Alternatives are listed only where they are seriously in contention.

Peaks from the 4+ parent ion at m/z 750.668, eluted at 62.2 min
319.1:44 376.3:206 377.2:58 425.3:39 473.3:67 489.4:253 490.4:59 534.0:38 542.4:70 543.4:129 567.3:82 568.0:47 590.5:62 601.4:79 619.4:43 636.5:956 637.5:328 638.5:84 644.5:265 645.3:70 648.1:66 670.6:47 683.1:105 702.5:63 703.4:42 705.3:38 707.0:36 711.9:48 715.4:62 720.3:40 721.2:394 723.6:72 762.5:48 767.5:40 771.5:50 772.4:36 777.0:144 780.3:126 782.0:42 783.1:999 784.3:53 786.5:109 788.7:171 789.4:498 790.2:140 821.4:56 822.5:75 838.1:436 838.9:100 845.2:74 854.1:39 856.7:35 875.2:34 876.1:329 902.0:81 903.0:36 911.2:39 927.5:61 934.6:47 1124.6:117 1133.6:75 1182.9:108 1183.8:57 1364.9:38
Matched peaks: 376.3 y1 +K[+229.1629], 489.4 y2 +I, 636.5 y3 +F, 822.5 y5 +SV, 590.5 y6++ +K[+229.1629], 762.5 y9++ +TQD, 786.5 y16+++, 543.4 b3 +[+229.1629]-TVL, 644.5 b4 +T, 1133.6 b8, 567.3 b8++, 789.4 b12++, 911.2 b14++ +QD, 1182.9 b17++ +K[+229.1629]SV, 619.4 y3-NH3, 723.6 b5-H2O, 902.0 b14-H2O++, 780.3 b12-H2O++ or y16-H2O+++, 377.2 y1 iso1, 490.4 y2 iso1, 637.5 y3 iso1, 645.3 b4 iso1
Candidates, best first:
#1 [+229.1629]-TVLTPDNYDDLTQDK[+229.1629]SVFIK[+229.1629] (99%)
Chemical formula: C127[13C]12H222N27[15N]3O42 | Intensity explained: 45% | Bonds covered: 10 of 19 | From protein: Thioredoxin domain-containing protein (PECAL_3P21060, A0A8J2WY28) | Species: Pelagomonas calceolata | Precursor neutral mass: 2998.643 Da | Stretches of unproven order: T1-L3, P5-Y8, D9-L11, Q13-D14, S16-V17

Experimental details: Species sampled: Pelagomonas calceolata. The study examines how the marine pelagophyte Pelagomonas calceolata acclimates to combined iron and light limitation. Cultures grown at high or low light and iron replete, deplete, or iron-resupplied were sampled at day and night for TMT-labelled proteomics, pooled into five TMT 10-plex sets with internal reference channels and fractionated by high-pH chromatography. Cleaved with trypsin. Which instrument and fragmentation? LTQ Orbitrap Velos and CID. Low-resolution MS/MS; allow 0.5 m/z on fragment masses.